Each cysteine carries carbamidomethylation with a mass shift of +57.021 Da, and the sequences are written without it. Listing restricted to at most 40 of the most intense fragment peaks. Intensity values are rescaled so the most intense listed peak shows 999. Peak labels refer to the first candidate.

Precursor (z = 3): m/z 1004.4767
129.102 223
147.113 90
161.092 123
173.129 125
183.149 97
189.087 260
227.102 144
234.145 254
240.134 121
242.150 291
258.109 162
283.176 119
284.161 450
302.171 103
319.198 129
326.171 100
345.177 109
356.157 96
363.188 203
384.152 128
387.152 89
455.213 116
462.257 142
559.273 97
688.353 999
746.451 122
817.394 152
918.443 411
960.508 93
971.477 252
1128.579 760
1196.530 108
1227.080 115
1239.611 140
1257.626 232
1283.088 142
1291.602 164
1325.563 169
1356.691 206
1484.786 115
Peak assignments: y1 147.11 | y2 234.15 | y3 363.19 | y4 462.26 | y6 688.35 | y7 817.39 | y8 918.44 | y10 1128.58 | y11 1257.63 | y12 1356.69 | y13 1484.79 | y22 2+ 1227.08 | y23 2+ 1291.60 | b2 189.09 | b3 302.17 | b5 559.27 | y1-H2O 129.10 | y3-H2O 345.18 | y11-H2O 1239.61 | y23-NH3 2+ 1283.09 | b3-H2O 284.16 | a2 161.09 | int. EP 227.10 | int. LQ 242.15 | int. QE 258.11 | int. VEP 326.17 | int. QEE 387.15 | int. EPEV 455.21
Suggested sequence: TSLQEEMDSFSGSQKVEPITEPEVESK
Probability: 0.99
Modified residues: none; Chemical formula: C127H203N31O51S; Calculated mass: 3010.3965 Da; Error: +3.9 ppm; Intensity explained: 80%; Residues the ladder does not order: T1-S2, E6-Q14, P18-I19, P22-E23

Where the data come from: The sample was prepared from Homo sapiens. The proteins had been digested by trypsin. The spectra were recorded with HCD fragmentation.